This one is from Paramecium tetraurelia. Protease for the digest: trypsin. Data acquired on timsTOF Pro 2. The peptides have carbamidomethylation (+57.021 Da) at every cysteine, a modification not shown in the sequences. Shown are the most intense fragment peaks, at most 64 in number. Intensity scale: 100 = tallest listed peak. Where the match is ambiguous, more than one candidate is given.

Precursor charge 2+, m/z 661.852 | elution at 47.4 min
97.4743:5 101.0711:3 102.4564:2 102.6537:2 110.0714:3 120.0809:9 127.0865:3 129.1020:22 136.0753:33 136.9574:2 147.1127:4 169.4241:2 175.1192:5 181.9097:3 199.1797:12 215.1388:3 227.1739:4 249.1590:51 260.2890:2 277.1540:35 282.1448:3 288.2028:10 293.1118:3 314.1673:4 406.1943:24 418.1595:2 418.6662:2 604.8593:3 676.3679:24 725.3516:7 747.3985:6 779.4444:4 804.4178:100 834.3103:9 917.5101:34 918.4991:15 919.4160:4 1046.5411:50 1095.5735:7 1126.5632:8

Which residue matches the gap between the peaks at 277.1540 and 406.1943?
It works out to 129.0403, which fits glutamate (E) (residue mass 129.0426).

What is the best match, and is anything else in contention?
LYEIGAGTTEIR
Certainty: secure, 99%

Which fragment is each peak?
136.08 → imm(Y)
175.12 → y1
249.16 → a2
277.15 → b2
288.20 → y2
293.11 → YE internal
406.19 → b3
676.37 → y6
747.40 → y7
804.42 → y8
917.51 → y9
1046.54 → y10